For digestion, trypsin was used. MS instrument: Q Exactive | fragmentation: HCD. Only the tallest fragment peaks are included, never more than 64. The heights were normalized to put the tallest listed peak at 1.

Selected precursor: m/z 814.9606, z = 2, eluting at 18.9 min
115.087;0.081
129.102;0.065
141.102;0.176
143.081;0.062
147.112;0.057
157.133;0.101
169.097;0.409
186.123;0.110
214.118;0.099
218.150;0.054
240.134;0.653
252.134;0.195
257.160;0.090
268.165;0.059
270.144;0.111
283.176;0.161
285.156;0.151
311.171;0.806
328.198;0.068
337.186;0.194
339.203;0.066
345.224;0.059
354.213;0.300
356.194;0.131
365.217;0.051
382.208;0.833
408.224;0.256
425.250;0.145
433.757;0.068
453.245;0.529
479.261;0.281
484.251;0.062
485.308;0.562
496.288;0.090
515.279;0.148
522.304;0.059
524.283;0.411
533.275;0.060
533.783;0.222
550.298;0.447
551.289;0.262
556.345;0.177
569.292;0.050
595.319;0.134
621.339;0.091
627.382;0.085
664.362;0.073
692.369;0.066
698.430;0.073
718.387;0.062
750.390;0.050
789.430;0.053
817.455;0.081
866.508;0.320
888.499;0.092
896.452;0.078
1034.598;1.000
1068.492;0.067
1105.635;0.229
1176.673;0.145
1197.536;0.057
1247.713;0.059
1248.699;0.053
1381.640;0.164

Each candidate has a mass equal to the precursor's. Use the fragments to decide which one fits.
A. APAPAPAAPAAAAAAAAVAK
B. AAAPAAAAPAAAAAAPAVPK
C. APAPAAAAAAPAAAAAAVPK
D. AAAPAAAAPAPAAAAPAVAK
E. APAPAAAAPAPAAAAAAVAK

Final answer: D, AAAPAAAAPAPAAAAPAVAK.

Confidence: almost certain, 99%
Fragment assignments:
ion	m/z
y12	1034.598
b5	382.208
b4	311.171
internal AAP	240.134
y5	485.308
b6	453.245
b7	524.283
internal AP	169.097
y10	866.508
a5	354.213
internal PAAAAP	479.261
internal PAPAA	408.224
y13	1105.635
internal APAP	337.186
y6	556.345
internal AP-CO	141.102
a4	283.176
internal AAAA	285.156
a6	425.250
y14	1176.673
b8	595.319
a3	186.123
b3	214.118
a7	496.288
y7	627.382
a2	115.087
y10²⁺	433.757
internal APAV	339.203
b9	692.369
y1-H2O	129.102
b2	143.081
internal PAV	268.165
y15	1247.713
y1	147.112
y2	218.150